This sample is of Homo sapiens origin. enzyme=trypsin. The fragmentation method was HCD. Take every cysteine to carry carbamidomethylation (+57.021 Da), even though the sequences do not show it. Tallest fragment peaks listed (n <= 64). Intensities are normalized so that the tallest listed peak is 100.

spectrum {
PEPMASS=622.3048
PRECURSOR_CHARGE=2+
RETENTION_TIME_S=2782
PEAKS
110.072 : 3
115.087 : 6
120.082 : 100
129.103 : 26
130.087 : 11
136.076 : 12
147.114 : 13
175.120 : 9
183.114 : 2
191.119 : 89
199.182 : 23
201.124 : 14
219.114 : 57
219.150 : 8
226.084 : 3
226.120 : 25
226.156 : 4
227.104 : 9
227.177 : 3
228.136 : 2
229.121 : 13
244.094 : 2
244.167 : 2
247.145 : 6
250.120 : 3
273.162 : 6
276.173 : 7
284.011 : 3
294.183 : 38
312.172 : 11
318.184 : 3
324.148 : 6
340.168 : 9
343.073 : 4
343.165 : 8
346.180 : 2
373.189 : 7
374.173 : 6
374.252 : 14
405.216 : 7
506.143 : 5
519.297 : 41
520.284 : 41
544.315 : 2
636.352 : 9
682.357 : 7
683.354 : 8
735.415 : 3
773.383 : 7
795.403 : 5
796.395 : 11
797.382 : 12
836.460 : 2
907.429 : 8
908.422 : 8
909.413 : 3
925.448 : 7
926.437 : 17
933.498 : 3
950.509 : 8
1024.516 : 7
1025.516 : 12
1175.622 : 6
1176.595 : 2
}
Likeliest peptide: AFVEN[+0.9840]YPQFK (0.85); alternatively AFVENYPQ[+0.9840]FK (0.10)
Modifications: deamidation on N5; Precursor mass error: +2.4 ppm; Bond coverage: 7 of 9; From protein: Vacuolar protein sorting-associated protein 45 (VPS45, Q9NRW7); Position in protein: 313-322; Protein's organism: Homo sapiens; Neutral mass: 1242.595 Da; Residues whose order the peaks leave open: A1-F2, P7-Q8
Peak labels for the first candidate: 120.082 immonium F; 129.103 y1-H2O; 130.087 y1-NH3; 136.076 immonium Y; 147.114 y1; 191.119 a2; 201.124 internal VE-CO; 219.114 b2; 219.150 internal FV-CO; 226.120 internal PQ; 229.121 internal VE; 247.145 internal FV; 276.173 y2-H2O; 294.183 y2; 318.184 b3; 373.189 internal PQF; 405.216 y3-NH3; 519.297 y4; 682.357 y5; 797.382 y6; 908.422 y7-H2O; 909.413 y7-NH3; 926.437 y7